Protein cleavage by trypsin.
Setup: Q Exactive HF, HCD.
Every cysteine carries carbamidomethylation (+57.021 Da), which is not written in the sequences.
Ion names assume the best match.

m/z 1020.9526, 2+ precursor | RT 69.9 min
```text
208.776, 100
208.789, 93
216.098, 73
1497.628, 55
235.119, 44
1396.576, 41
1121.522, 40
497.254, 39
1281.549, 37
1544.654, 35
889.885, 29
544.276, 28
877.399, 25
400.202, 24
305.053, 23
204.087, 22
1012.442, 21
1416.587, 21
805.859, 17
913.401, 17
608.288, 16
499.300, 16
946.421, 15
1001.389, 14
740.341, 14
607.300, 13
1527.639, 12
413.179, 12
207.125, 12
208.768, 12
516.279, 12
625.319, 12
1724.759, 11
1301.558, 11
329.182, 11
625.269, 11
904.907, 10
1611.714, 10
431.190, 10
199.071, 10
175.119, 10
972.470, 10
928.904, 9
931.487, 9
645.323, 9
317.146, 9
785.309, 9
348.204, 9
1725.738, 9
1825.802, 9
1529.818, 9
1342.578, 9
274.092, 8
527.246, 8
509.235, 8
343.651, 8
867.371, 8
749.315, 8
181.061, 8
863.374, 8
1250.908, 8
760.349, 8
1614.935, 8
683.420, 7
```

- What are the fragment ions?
  y3 +HLM = 400.202 | y4 +P = 497.254 | y5 +Q = 625.319 | y6 +D = 740.341 | y7 +H = 877.399 | y9 +PF = 1121.522 | y10 +C = 1281.549 | y11 +D = 1396.576 | y12 +T = 1497.628 | y12²⁺ = 749.315 | y13²⁺ +L = 805.859 | y14 +N = 1724.759 | y15 +T = 1825.802 | y15²⁺ = 913.401 | b2 +SQ = 216.098 | b3 +T = 317.146 | b4 +N = 431.190 | b5 +L = 544.276 | b6 +T = 645.323 | b7 +D = 760.349 | b11 = 1301.558 | b12 +D = 1416.587 | b13 +Q = 1544.654 | b15²⁺ +PH = 889.885 | b16²⁺ +L = 946.421 | y5-NH3 = 608.288 | b2-NH3 = 199.071 | b4-H2O = 413.179 | b5-NH3 = 527.246 | b13-NH3 = 1527.639 | a5 = 516.279 | p-NH3²⁺ = 1012.442 | int(PH-CO) = 207.125 | int(PH) = 235.119 | int(TNL) = 329.182 | int(PHL) = 348.204

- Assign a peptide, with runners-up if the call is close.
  {"SQTNLTDCPFHDQPHLM": "99%"}

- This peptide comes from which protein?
  Cystatin-C (Cst3, P21460), residues 96 to 112.

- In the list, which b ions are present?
  b2, b3, b4, b5, b6, b7, b11, b12, b13, b15 and b16.

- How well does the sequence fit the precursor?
  The error is +3.8 ppm relative to the theoretical m/z of 1020.9487.